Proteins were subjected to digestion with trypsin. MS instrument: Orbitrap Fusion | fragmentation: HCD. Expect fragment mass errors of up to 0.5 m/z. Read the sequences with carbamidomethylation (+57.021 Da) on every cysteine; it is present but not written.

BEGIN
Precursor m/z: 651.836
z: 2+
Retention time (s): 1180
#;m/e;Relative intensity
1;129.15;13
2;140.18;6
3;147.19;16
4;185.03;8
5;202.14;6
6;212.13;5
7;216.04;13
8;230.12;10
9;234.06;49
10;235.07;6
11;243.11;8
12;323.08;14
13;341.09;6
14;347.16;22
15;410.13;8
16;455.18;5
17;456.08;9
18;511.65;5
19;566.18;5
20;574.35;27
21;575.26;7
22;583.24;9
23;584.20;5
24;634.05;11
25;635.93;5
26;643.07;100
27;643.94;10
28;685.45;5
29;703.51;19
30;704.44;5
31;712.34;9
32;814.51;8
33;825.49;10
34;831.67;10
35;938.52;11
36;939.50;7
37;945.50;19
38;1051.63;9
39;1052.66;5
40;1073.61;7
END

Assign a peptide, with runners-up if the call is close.
QTQNQEGGIISK (prob. 0.99)

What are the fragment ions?
y1	147.19
y2	234.06
y3	347.16
y6	574.35
y7	703.51
y8	831.67
y9	945.50
y10	1073.61
b2	230.12
y1-H2O	129.15
y2-H2O	216.04
y7-H2O	685.45
y8-NH3	814.51
b2-H2O	212.13
b3-NH3	341.09
b4-NH3	455.18
b5-NH3	583.24
b6-NH3	712.34
b8-H2O	825.49
b9-H2O	938.52
b10-H2O	1051.63
a2	202.14
p-H2O 2+	643.07
y6 isotope	575.26
y7 isotope	704.44
b10-H2O isotope	1052.66

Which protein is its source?
Large ribosomal subunit protein uL24 (rplX, A9W4S9), residues 49 to 60.

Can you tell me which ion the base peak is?
mz=643.07; ion=p-H2O 2+; description=the whole peptide after loss of water